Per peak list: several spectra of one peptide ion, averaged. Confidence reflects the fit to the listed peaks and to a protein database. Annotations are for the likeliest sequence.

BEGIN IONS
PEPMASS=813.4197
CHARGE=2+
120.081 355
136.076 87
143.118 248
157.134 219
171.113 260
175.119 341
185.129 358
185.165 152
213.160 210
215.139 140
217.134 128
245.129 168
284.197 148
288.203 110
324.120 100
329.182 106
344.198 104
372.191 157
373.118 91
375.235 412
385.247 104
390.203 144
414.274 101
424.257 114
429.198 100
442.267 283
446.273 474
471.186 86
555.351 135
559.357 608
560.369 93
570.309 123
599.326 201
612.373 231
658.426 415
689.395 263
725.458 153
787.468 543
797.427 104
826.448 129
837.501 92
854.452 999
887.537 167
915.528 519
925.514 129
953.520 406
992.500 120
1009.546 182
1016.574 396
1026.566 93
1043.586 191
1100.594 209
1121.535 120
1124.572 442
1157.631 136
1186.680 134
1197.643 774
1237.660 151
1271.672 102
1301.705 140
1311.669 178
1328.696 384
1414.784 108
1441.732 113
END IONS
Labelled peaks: 120.081 is imm(F), 157.134 is a2+, 175.119 is y1+, 185.129 is b2+, 329.182 is internal NLT, 344.198 is internal PFV, 429.198 is b4+, 570.309 is y4+, 599.326 is y10++, 797.427 is y6+, 854.452 is y7+, 953.520 is y8+, 1100.594 is y9+, 1197.643 is y10+
Hits:
1. IAT[Formyl]DPFVGNLTFFR - 98%
Mods: formylation on T3; Chemical formula: C77H112N18O21; Monoisotopic mass: 1624.8249 Da; Intensity explained: 30%; Source protein: Elongation factor G (fusA, P0A6M8); Species: Escherichia coli

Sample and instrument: Sampled organism(s): Escherichia coli. Peptide fragmentation: HCD.